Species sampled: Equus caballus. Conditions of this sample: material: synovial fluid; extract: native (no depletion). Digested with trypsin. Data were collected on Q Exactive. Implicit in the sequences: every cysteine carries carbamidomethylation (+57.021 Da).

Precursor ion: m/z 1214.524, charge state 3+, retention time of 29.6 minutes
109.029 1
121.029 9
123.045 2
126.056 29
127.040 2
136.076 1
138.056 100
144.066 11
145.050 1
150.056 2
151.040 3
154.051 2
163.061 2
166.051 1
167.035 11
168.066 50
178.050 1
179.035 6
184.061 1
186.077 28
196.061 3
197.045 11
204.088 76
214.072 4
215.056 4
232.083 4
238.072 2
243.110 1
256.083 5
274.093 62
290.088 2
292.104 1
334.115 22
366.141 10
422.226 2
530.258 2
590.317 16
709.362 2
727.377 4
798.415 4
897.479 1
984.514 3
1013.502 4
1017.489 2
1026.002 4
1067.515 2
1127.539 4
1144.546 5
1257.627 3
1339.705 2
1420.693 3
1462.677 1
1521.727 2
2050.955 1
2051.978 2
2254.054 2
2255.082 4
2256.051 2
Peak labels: y(4)+ (422.226), y(6)+ (590.317), y(7)+ (727.377), y(8)+ (798.415), y(9)+ (897.479), y(10)+ (984.514), y(11)+ (1144.546), y(12)+ (1257.627), y(13)+ (1420.693), b(5)+ (530.258), y(7)-H2O+ (709.362), ox HexNAc fragment (138.056), ox HexNAc fragment (144.066), ox HexNAc-2H2O (168.066), ox HexNAc-H2O (186.077), ox HexNAc (204.088), ox NeuAc-H2O (274.093), ox NeuAc (292.104), ox HexHexNAc (366.141), Y0++ (1026.002), Y1++ (1127.539), Y1+ (2254.054), int(NQ) (243.110), imm(Y) (136.076)
Match: SSLN[Glycan:HexNAc4Hex3NeuAc1]QTYICSVAHPASSTK selected as M+1
Confidence: probable
Modifications: an N-glycan of composition HexNAc4Hex3NeuAc1 on N4; Calculated monoisotopic mass: 3639.5503 Da; Matched intensity: 72%; Cleavages seen: 10 of 18; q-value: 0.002; Protein: Immunoglobulin heavy constant mu (IGHM, H9GZQ9); Protein positions: 203-221; Observed mass: 3640.550 Da (M+1 peak)